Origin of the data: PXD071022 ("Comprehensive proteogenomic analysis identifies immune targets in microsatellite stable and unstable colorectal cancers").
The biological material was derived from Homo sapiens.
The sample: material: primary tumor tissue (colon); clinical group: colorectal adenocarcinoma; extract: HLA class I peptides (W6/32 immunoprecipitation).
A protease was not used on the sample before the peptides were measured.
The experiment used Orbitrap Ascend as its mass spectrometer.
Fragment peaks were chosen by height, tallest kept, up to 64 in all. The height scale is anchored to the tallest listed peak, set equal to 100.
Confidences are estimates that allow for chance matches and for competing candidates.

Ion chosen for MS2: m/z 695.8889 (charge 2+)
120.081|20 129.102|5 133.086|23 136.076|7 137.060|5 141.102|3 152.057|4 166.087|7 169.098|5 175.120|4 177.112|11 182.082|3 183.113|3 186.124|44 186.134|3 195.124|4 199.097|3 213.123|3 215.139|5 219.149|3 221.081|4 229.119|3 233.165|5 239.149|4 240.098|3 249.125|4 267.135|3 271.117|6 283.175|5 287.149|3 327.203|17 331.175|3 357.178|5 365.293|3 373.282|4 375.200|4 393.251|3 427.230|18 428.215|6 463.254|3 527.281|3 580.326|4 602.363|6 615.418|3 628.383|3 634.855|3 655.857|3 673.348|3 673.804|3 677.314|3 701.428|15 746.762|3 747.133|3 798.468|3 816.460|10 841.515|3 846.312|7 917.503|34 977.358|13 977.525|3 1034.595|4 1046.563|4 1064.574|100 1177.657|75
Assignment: NVIFTDVNSILR
Confidence in the match: confident, 99%
Monoisotopic mass: 1389.7616 Da | Precursor error: +1.2 ppm | Matched intensity: 58% | Cleavages seen: 7 of 11 | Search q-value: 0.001 | From protein: Bifunctional glutamate/proline--tRNA ligase (EPRS1, P07814) | Residues: 45-56 | Species: Homo sapiens | Neutral mass: 1389.763 Da
Annotated peaks: 120.081 immonium F | 175.120 y1 | 186.124 a2 | 249.125 internal-FT | 327.203 b3 | 580.326 y10-H2O²⁺ | 602.363 y5 | 701.428 y6 | 816.460 y7 | 917.503 y8 | 1046.563 y9-H2O | 1064.574 y9 | 1177.657 y10